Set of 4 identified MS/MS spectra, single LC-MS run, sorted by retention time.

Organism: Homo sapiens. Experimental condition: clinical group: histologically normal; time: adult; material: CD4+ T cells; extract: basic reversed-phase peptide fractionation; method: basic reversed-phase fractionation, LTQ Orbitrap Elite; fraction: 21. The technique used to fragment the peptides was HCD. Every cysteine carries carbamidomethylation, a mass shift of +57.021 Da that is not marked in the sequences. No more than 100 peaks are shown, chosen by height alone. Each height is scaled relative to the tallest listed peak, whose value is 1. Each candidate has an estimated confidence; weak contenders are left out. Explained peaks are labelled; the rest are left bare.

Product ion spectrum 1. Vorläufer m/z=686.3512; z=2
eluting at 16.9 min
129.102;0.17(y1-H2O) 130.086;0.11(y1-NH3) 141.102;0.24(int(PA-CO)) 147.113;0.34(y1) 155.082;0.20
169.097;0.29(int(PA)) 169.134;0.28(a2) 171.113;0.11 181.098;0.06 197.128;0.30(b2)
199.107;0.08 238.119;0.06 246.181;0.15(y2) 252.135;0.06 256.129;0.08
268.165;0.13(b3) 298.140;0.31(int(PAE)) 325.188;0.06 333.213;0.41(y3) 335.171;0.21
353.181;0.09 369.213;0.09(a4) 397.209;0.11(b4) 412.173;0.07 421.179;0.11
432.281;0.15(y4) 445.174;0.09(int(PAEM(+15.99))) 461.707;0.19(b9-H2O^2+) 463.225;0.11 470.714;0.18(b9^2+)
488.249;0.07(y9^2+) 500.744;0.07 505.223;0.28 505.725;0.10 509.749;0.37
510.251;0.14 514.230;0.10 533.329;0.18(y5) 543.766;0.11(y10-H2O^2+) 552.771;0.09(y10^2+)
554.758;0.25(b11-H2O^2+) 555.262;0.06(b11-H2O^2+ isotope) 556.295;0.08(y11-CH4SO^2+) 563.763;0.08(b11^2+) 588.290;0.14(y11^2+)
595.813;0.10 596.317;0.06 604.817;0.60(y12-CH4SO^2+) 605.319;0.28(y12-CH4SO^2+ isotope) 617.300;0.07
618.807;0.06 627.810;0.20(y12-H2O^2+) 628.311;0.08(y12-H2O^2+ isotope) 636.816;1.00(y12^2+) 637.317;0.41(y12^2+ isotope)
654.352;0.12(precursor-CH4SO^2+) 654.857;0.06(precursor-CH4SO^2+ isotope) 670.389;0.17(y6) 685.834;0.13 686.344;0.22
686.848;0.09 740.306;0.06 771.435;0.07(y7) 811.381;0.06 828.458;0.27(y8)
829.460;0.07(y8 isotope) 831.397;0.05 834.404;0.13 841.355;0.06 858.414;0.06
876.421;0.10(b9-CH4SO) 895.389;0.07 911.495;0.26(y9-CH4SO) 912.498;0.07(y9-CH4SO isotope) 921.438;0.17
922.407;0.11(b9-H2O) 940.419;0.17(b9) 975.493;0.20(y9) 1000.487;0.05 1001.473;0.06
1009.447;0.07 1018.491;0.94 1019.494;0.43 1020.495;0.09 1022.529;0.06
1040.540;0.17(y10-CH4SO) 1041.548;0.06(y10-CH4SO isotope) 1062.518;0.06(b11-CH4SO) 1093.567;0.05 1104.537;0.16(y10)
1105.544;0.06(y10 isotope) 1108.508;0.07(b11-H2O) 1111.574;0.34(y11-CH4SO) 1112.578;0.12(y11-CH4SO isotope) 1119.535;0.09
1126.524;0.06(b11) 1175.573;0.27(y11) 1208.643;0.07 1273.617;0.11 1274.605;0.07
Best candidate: VPAEM(+15.99)GTHTVSVK
Confidence: very strong

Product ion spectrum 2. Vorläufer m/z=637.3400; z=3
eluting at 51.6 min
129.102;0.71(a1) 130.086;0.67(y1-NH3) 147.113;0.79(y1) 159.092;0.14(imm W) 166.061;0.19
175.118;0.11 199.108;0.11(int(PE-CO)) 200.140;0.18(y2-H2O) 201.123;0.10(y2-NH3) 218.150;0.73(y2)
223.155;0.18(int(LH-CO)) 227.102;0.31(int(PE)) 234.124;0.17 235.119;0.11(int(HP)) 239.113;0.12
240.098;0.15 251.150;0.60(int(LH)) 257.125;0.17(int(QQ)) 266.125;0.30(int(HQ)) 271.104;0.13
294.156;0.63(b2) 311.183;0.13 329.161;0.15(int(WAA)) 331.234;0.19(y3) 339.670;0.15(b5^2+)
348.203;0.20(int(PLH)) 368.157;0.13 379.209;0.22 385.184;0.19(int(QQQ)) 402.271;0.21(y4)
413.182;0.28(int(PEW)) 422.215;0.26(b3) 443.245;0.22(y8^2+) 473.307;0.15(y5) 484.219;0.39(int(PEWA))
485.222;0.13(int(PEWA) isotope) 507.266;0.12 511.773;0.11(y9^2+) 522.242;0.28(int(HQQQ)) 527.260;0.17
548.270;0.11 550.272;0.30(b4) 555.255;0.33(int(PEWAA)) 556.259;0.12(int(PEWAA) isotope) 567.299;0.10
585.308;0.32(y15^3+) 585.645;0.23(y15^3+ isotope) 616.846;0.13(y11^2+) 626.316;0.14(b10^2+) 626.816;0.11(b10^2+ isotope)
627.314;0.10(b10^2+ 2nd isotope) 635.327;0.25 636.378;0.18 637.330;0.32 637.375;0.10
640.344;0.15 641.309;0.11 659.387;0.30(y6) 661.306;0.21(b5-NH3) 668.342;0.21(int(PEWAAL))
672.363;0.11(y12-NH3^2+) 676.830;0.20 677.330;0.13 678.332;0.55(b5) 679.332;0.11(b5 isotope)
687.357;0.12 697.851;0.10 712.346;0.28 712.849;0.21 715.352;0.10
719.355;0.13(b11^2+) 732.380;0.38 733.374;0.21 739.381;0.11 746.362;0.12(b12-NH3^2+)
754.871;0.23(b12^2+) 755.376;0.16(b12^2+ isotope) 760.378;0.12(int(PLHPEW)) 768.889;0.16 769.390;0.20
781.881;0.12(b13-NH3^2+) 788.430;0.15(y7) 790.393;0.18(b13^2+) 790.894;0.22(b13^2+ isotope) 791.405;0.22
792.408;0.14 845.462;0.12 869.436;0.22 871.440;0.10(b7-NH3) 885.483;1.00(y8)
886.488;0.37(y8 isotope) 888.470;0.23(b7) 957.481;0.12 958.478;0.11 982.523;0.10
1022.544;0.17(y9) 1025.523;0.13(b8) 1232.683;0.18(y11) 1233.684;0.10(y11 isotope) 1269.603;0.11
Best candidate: (+43.01)-LHQQQPLHPEWAALAK
Confidence: very strong

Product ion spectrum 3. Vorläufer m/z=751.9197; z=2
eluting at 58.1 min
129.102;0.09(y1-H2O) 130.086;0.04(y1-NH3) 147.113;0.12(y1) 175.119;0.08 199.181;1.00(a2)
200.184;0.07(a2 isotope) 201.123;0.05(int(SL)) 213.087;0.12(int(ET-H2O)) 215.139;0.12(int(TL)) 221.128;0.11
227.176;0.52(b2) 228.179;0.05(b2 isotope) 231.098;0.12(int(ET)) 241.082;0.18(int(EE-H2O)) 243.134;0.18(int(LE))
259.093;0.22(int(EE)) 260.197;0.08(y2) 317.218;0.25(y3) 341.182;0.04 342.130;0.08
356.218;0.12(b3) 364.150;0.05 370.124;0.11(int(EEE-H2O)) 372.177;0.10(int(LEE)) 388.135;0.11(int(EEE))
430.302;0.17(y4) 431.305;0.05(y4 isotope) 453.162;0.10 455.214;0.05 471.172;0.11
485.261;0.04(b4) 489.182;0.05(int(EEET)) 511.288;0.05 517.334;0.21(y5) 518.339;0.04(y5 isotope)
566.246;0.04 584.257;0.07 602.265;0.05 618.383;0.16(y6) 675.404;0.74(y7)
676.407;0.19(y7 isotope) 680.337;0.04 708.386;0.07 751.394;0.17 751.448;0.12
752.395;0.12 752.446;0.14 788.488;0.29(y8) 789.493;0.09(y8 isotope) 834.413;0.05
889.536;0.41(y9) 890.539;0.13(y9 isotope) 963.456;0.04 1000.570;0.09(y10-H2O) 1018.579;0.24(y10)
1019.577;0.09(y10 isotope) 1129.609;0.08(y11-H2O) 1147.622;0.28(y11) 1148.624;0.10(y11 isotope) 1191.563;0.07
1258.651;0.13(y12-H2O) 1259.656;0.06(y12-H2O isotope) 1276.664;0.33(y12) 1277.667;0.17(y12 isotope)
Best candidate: LLEEETLGTSLGLK
Confidence: very strong

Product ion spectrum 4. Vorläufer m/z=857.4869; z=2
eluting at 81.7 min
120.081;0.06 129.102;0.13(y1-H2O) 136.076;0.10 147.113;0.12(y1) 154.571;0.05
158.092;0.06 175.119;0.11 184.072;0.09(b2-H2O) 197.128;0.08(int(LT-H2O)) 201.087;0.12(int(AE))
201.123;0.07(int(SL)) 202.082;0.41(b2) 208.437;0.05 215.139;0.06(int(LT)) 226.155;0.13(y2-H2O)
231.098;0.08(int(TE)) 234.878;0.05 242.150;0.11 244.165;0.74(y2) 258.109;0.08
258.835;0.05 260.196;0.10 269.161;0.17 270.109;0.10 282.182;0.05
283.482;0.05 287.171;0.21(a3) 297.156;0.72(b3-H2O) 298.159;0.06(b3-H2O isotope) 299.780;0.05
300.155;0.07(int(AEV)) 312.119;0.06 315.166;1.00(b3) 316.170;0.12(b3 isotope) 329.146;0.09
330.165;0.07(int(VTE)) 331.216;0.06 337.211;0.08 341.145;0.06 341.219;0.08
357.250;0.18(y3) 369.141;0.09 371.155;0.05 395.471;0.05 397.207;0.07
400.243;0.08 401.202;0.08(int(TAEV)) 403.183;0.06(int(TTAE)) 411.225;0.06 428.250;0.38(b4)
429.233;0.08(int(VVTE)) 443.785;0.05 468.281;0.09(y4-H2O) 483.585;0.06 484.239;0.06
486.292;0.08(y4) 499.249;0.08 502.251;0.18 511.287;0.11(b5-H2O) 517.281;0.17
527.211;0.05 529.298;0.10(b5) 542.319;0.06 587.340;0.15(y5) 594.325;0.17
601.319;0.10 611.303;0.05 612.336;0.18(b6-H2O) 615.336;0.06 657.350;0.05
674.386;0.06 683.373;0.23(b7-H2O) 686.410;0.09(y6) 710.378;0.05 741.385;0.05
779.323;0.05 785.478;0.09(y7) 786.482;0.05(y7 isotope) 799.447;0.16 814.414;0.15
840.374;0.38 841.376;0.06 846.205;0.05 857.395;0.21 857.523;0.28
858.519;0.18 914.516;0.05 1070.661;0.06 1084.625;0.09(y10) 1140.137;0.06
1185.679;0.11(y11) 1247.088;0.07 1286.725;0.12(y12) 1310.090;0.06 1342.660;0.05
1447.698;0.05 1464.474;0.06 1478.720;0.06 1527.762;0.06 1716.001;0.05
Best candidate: (+43.01)-ASLLTTAEVVVTEIPK
Confidence: very strong